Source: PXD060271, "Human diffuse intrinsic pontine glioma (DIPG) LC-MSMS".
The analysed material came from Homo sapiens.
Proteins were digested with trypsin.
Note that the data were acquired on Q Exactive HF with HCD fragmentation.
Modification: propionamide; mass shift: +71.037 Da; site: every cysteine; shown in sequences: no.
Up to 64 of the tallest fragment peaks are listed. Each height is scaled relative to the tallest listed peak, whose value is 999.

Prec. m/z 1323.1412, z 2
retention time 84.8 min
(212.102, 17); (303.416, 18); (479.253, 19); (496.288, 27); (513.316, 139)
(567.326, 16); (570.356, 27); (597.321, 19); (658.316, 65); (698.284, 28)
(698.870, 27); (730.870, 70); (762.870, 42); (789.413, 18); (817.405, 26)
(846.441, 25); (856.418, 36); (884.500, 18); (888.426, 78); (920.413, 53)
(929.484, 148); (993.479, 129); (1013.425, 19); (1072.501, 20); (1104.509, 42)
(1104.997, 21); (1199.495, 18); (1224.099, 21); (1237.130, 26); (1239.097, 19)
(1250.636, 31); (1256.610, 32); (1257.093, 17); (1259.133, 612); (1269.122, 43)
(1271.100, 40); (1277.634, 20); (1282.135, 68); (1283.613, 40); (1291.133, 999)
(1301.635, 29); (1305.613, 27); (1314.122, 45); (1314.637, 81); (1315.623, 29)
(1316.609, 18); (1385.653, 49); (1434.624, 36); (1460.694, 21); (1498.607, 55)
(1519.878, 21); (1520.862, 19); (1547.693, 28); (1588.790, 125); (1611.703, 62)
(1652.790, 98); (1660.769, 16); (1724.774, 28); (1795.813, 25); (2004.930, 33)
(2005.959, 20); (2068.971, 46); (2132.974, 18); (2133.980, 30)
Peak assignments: y4 = 513.316, y6 = 789.413, y7 = 846.441, y8 = 993.479, y12++ = 762.870, y15++ = 920.413, b4 = 479.253, b11 = 1277.634, b14 = 1652.790, b18 = 2132.974, y4-NH3 = 496.288, y8-CH4SO = 929.484, y12-CH4SO++ = 730.870, y15-CH4SO++ = 888.426, b14-CH4SO = 1588.790, precursor-CH4SO++ = 1291.133, precursor-H2O++ = 1314.122, precursor-NH3++ = 1314.637, b18 isotope = 2133.980
Rank 1: TTYLVLDEADRM[+15.9949]LDM[+15.9949]GFEPQIR 90%
Modifications: oxidation on M12 and oxidation on M15; Formula: C114H181N29O39S2; Mass error: +6.3 ppm; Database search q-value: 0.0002; Source protein: Probable ATP-dependent RNA helicase DDX5 (DDX5, P17844); Protein's organism: Homo sapiens